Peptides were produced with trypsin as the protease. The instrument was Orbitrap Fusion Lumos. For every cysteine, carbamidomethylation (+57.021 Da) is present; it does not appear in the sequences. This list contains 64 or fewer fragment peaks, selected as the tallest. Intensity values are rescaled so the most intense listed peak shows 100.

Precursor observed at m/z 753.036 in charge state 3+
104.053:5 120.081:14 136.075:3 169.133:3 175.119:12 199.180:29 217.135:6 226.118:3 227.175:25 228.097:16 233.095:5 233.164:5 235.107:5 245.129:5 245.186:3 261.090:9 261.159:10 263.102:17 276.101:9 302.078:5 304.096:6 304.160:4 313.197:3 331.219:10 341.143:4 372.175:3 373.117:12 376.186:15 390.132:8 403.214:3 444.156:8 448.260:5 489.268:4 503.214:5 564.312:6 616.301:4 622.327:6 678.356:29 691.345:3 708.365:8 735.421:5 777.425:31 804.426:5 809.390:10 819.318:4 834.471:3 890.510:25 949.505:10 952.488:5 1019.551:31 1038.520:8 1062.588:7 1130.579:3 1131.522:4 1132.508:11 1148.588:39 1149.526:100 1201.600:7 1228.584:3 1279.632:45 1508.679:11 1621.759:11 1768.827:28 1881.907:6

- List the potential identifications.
  FDLIFLMLDPQDEAYDRR, probability 0.99

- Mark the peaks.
  immonium M at 104.053, immonium F at 120.081, immonium Y at 136.075, y1 at 175.119, a2 at 235.107, b2 at 263.102, y2 at 331.219, DPQ internal at 341.143, b3 at 376.186, b4 at 489.268, y6 at 809.390, y9-H2O at 1131.522, y9-NH3 at 1132.508, y9 at 1149.526, y12 at 1508.679, y13 at 1621.759, y14 at 1768.827, y15 at 1881.907
Further peaks fit a co-eluting peptide: LLMEELVNFIER (2+, m/z 753.41): b2 at 227.175, y2 at 304.160, y4 at 564.312, b5 at 616.301, y5 at 678.356, y6 at 777.425, y7 at 890.510, y8 at 1019.551, y9 at 1148.588, y10 at 1279.632